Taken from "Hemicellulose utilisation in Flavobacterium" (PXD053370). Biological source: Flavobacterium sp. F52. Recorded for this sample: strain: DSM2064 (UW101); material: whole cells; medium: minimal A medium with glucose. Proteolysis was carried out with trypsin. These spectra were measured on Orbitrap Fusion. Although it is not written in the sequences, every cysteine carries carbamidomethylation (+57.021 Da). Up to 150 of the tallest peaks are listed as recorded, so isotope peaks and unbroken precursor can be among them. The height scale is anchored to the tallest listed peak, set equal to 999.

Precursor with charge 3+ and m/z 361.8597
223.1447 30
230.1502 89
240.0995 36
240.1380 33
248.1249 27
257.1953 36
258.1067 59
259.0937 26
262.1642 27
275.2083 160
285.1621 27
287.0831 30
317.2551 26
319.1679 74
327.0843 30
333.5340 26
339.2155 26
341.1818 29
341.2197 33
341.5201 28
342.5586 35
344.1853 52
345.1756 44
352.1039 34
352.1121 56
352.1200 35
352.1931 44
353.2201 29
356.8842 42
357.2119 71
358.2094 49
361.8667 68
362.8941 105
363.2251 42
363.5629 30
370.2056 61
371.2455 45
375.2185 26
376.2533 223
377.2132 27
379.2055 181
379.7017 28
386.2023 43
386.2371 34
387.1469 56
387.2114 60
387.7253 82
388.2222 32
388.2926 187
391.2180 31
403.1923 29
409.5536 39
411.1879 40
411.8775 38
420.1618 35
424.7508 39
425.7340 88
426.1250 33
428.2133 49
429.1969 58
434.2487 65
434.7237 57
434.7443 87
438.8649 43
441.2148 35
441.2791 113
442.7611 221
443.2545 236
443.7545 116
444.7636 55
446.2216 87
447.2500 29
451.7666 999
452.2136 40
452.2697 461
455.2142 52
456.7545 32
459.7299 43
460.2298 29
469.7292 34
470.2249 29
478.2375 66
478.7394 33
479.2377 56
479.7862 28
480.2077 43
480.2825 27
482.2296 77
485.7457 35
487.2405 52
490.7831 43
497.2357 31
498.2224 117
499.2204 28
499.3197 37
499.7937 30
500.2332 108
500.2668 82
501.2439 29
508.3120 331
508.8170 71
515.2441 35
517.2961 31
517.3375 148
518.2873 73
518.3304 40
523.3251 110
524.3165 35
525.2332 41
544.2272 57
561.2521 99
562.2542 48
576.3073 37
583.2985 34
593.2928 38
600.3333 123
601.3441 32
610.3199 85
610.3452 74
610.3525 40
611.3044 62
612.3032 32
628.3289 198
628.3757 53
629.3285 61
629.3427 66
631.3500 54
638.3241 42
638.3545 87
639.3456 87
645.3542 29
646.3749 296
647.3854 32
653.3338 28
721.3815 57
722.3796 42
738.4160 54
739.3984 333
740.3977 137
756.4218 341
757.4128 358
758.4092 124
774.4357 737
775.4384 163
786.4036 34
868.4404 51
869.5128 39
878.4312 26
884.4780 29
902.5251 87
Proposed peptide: KSETDFTKK, 99%
Elemental formula: C47H78N12O17 | Calculated monoisotopic mass: 1082.5608 Da | Precursor error: -3.2 ppm | Share of listed intensity explained: 16% | Bonds covered: 7 of 8 | Observed mass: 1082.557 Da
Fragment assignments:
mz,ion
739.3984,y6
376.2533,y3
275.2083,y2
740.3977,y6 isotope
523.3251,y4
561.2521,b5
446.2216,b4
638.3545,y5
478.2375,y8^2+
370.2056,y6^2+
429.1969,b4-17
544.2272,b5-17
721.3815,y6-18
434.7237,y7^2+
868.4404,y7
428.2133,b4-18
562.2542,b5 isotope
345.1756,b3
722.3796,y6-18 isotope
257.1953,y2-18
469.7292,y8-17^2+
478.7394,y8^2+ isotope
262.1642,y4^2+